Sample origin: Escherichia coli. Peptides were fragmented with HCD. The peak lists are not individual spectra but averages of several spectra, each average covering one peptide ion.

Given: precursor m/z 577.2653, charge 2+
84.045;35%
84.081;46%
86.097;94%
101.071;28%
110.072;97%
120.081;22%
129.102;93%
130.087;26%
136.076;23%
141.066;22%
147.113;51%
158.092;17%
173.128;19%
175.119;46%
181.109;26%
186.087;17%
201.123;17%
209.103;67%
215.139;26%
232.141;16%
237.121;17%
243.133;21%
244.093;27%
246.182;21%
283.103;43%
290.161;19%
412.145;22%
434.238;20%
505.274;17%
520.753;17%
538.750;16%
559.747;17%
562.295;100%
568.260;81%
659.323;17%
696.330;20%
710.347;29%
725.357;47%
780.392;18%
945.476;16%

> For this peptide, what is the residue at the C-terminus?
Arginine, symbol R.

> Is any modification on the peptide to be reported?
The answer is yes: oxidation on F5.

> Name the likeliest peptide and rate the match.
QGNEF(+15.99)GATTGR (confidence 99%)

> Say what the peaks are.
84.045 -> imm(E-H2O), 101.071 -> a1, 120.081 -> imm(F), 158.092 -> a2, 175.119 -> y1, 186.087 -> b2, 232.141 -> y2, 283.103 -> b3-NH3, 412.145 -> b4-NH3, 434.238 -> y4, 505.274 -> y5, 562.295 -> y6, 568.260 -> precursor-H2O++, 725.357 -> y7

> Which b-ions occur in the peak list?
b2.

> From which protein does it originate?
Adenylosuccinate synthetase (purA, P0A7D4), residues 294 to 304.

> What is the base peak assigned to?
At m/z 562.295: y6, corresponding to the last 6 residues (GATTGR), charge 1+.